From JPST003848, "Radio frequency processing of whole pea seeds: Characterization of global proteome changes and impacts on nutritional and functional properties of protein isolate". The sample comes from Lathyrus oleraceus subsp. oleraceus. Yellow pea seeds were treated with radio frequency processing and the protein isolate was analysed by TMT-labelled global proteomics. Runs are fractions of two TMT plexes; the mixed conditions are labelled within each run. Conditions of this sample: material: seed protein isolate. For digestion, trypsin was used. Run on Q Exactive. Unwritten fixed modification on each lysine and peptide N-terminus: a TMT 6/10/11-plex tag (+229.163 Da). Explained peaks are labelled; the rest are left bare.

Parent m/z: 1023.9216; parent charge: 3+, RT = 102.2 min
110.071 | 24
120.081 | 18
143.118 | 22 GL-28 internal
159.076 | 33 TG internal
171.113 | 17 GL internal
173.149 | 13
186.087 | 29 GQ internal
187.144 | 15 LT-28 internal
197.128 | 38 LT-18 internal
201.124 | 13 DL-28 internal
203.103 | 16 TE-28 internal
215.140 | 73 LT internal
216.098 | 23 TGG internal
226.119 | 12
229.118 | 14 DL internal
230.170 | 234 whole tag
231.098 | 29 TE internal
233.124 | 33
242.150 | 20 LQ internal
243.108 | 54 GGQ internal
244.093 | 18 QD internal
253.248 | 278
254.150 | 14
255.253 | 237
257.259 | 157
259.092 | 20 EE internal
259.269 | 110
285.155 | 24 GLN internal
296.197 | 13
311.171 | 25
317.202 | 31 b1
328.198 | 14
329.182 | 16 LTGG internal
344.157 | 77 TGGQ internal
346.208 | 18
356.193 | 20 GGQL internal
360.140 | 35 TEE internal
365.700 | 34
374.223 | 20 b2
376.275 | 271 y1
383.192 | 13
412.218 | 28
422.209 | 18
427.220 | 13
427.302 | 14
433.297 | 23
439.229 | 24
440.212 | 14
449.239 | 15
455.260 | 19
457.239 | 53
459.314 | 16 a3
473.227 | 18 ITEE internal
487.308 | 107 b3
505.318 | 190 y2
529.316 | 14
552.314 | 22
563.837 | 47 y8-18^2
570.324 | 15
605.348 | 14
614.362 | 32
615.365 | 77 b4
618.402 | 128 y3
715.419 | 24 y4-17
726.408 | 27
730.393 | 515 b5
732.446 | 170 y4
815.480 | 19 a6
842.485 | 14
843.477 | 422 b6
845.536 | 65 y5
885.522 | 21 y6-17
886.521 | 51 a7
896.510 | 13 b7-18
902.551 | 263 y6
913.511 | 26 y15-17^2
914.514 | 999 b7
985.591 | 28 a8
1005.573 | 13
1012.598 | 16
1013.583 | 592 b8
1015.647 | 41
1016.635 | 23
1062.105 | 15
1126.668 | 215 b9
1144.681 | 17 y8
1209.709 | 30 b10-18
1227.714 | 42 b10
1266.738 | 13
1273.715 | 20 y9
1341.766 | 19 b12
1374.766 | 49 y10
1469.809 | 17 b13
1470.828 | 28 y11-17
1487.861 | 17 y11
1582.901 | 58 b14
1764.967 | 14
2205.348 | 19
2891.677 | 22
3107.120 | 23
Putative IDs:
1. SGLQDLAVLTGGQLITEELGLNLEK - secure
Modified residues: only the fixed ones | Chemical formula: C130[13C]8H235N31[15N]2O44 | Precursor mass error: +1.8 ppm | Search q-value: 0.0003 | From protein: Chaperonin CPN60-2, mitochondrial (KIW84_064628, A0A9D5A8F9) | Location: 318-342 | Observed mass: 3068.743 Da